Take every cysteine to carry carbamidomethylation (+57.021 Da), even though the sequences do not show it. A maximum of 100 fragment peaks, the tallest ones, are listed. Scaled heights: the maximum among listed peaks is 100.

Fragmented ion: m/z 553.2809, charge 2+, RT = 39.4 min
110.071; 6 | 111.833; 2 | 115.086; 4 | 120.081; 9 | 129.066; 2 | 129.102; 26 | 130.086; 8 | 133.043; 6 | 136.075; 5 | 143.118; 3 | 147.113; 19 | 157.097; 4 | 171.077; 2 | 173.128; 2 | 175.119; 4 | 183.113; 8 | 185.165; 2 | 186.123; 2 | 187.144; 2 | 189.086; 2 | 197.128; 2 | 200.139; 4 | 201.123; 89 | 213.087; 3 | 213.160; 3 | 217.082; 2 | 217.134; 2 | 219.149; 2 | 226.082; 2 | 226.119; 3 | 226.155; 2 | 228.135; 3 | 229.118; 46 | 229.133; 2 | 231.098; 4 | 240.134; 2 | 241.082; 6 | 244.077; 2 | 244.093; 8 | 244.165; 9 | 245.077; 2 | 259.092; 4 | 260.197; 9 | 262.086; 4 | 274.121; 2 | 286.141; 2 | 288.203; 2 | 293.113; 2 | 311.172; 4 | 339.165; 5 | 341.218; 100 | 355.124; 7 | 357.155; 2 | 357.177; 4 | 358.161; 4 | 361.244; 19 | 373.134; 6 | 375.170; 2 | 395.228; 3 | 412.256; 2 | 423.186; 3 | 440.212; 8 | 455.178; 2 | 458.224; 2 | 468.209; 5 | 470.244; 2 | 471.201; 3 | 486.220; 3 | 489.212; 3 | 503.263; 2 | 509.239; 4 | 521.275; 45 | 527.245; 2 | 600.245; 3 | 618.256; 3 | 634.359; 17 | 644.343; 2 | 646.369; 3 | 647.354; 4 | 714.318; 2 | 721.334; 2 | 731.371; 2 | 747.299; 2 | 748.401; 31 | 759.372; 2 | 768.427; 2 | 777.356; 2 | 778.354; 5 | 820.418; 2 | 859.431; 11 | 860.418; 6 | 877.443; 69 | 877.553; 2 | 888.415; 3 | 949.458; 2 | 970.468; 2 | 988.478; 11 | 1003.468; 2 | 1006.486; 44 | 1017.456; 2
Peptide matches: {"VEENICTLK": "99%"}
Modifications: only the fixed ones; Formula: C46H80N12O17S; Theoretical neutral mass: 1104.5485 Da; Precursor error: -1.1 ppm; Matched intensity: 65%; Backbone bonds with an ion: 8 of 8; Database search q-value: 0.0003; Neutral mass: 1104.547 Da; Termini: one end was not made by the enzyme
Assignments: 129.102 = y1-H2O, 130.086 = y1-NH3, 133.043 = imm. C(cam), 147.113 = y1, 200.139 = internal NI-CO, 201.123 = a2, 226.082 = internal EN-H2O, 228.135 = internal NI, 229.118 = b2, 231.098 = internal EE-CO, 241.082 = internal EE-H2O, 244.077 = internal CT-H2O, 244.093 = internal EN, 259.092 = internal EE, 260.197 = y2, 262.086 = internal CT, 274.121 = internal IC, 339.165 = internal ENI-H2O, 355.124 = internal EEN-H2O, 357.177 = internal ENI, 358.161 = b3, 361.244 = y3, 373.134 = internal EEN, 375.170 = internal ICT, 455.178 = b4-NH3, 486.220 = internal EENI, 489.212 = internal NICT, 503.263 = y4-H2O, 521.275 = y4, 634.359 = y5, 731.371 = y6-NH3, 748.401 = y6, 859.431 = y7-H2O, 860.418 = y7-NH3, 877.443 = y7, 988.478 = y8-H2O, 1006.486 = y8

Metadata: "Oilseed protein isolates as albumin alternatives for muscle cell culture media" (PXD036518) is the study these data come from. Experimental condition: organism: Glycine max; material: soybean protein isolate; extract: alkaline extraction, acid precipitation, soluble at pH 7.2, ultrafiltration 3 kDa. Proteolytic enzyme: trypsin. Instrument and fragmentation method: Orbitrap Exploris 480, HCD.